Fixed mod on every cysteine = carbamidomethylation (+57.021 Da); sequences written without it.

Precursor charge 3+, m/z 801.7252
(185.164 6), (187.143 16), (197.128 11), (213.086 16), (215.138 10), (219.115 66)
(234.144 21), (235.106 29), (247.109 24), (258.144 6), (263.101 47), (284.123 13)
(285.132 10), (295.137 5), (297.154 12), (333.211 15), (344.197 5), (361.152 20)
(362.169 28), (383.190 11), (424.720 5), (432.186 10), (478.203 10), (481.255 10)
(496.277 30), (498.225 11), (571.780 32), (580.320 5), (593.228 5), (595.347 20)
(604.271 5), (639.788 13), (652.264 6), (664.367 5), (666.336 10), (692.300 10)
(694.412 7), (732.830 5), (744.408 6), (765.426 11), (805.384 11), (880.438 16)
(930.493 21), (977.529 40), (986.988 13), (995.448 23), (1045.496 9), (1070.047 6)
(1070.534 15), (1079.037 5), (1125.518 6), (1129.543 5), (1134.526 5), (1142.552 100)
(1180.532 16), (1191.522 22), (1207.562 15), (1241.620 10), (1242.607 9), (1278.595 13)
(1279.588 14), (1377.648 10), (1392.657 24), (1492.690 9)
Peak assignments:
- 234.144: y2
- 333.211: y3
- 496.277: y4
- 595.347: y5
- 694.412: y6
- 977.529: y9
- 1207.562: y11
- 1392.657: y13
- 1079.037: y20++
- 247.109: b2
- 361.152: b3
- 432.186: b4
- 1070.534: y20-NH3++
- 297.154: b3-CH4SO
- 219.115: a2
- 284.123: PDA internal
- 344.197: PVF internal
- 383.190: PDAV internal
- 481.255: PVFH internal
- 580.320: PVFHV internal
Match: M(ox)VNAPVFHVNADDPDAVVYVSK
Match probability: 99%
Mods: oxidation on M1; Chemical formula: C107H163N27O34S; Calculated monoisotopic mass: 2402.1576 Da; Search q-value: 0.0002; Measured neutral mass: 2402.154 Da; Residues the ladder does not order: M1-V2, P5-V9, N10-A11, P14-A16, S21-K22

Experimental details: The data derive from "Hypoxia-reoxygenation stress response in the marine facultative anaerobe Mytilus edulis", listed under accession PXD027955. The sample material stems from Mytilus edulis. Experimental condition: material: digestive gland mitochondria; extract: phosphoprotein enrichment; treatment: hypoxia-reoxygenation (10 min anoxia, 15 min reoxygenation). Enzyme used for proteolysis: trypsin. Run on Q Exactive.